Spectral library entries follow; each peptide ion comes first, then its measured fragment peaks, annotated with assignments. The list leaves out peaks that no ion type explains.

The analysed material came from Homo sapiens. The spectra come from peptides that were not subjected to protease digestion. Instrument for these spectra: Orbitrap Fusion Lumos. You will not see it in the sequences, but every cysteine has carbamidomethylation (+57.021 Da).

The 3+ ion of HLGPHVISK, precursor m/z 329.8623
(101.107,10) = Imm-K
(110.071,999) = Imm-H
(129.102,200) = y(1)-H2O
(130.086,119) = y(1)-NH3
(147.113,115) = y(1)
(171.112,13) = LG internal
(173.128,13) = IS-CO internal
(185.165,64) = VI-CO internal
(201.123,22) = IS internal
(209.140,39) = HV-CO internal
(213.159,28) = VI internal
(216.134,71) = y(2)-H2O
(217.118,18) = y(2)-NH3
(223.155,140) = a(2)
(234.144,323) = y(2)
(235.118,41) = PH internal
(237.134,45) = HV internal
(251.150,121) = b(2)
(290.160,106) = b(3)-H2O
(292.140,84) = GPH internal
(308.171,192) = b(3)
(334.187,15) = PHV internal
(347.228,102) = y(3)
(350.218,19) = HVI internal
(377.229,45) = a(4)
(391.208,53) = GPHV internal
(405.223,77) = b(4)
(446.296,62) = y(4)
(514.287,534) = a(5)
(524.272,14) = b(5)-H2O
(542.283,941) = b(5)
(583.355,97) = y(5)
(613.357,106) = a(6)
(641.351,194) = b(6)
(680.406,51) = y(6)
(737.432,76) = y(7)
(987.571,30) = p
Estimated probability: 99%